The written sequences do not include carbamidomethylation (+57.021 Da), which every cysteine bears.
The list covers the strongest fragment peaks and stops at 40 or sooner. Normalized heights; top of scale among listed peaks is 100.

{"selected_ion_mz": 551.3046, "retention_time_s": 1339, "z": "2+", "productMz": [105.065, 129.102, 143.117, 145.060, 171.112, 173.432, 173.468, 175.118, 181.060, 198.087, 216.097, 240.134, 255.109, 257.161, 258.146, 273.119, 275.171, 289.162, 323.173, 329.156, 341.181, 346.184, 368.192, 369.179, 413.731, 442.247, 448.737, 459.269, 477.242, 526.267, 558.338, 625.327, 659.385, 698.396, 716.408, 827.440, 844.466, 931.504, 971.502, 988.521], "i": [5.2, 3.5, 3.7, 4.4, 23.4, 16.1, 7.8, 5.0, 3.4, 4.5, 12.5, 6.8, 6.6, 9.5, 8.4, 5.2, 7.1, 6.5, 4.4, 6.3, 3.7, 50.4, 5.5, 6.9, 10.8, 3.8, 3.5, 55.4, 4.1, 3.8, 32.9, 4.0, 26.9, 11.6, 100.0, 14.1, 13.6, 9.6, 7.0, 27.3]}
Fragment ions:
143.12  a2
145.06  GS internal
171.11  b2
175.12  y1
198.09  SQ-H2O internal
216.10  SQ internal
240.13  b3-H2O
255.11  GSQ-H2O internal
258.15  b3
273.12  GSQ internal
289.16  y3
329.16  y4-NH3
346.18  y4
368.19  b4-H2O
369.18  b4-NH3
413.73  y9-H2O 2+
442.25  y5-NH3
459.27  y5
526.27  b6-H2O
558.34  y6
625.33  b7-H2O
659.39  y7
698.40  y8-H2O
716.41  y8
827.44  y9-NH3
844.47  y9
931.50  y10
971.50  y11-NH3
988.52  y11
Putative peptide: LGSQGTVLGGGR
Match confidence: 99%
Lower-ranked matches: none close
Formula: C45H80N16O16; Mass error: +0.7 ppm; Bonds covered: 10 of 11; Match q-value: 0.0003; Species: Fusobacterium nucleatum

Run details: organism=Fusobacterium nucleatum subsp. nucleatum ATCC 23726. Sample details: strain: ATCC 23726. Digestion enzyme: trypsin. MS/MS on Orbitrap Fusion, fragmentation by HCD.